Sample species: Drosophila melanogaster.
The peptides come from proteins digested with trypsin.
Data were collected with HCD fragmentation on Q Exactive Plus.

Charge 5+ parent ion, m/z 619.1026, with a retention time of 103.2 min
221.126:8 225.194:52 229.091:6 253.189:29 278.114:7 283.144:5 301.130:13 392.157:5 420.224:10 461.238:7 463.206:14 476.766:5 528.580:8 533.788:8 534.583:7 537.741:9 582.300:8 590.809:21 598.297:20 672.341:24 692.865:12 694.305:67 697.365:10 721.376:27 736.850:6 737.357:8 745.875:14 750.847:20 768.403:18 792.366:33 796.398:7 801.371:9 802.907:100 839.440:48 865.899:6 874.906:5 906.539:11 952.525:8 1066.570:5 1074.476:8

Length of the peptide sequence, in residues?
26 residues.

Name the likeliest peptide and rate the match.
HYHAAIEHDPTDITFYNNIAAVHFER[+10.0083]
Estimated confidence: 99%

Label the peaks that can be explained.
internal NN = 229.091; internal YN = 278.114; b2 = 301.130; internal YNN = 392.157; y7++ = 420.224; y3 = 461.238; b12+++ = 463.206; y8++ = 476.766; y9++ = 533.788; b14+++ = 534.583; b9++ = 537.741; y10-NH3++ = 582.300; y10++ = 590.809; y4 = 598.297; y11++ = 672.341; b12++ = 694.305; y5 = 697.365; y12-NH3++ = 737.357; y12++ = 745.875; b13++ = 750.847; y6 = 768.403; b14-H2O++ = 792.366; y13++ = 796.398; b14++ = 801.371; y7 = 839.440; b15-H2O++ = 865.899; b15++ = 874.906; y8 = 952.525; y9 = 1066.570; b9 = 1074.476

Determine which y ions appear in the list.
y3, y4, y5, y6, y7, y8, y9, y10, y11, y12 and y13.

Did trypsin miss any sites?
None.

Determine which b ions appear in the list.
b2, b9, b12, b13, b14 and b15.

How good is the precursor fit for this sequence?
Calc. m/z 619.0995, error +5.0 ppm.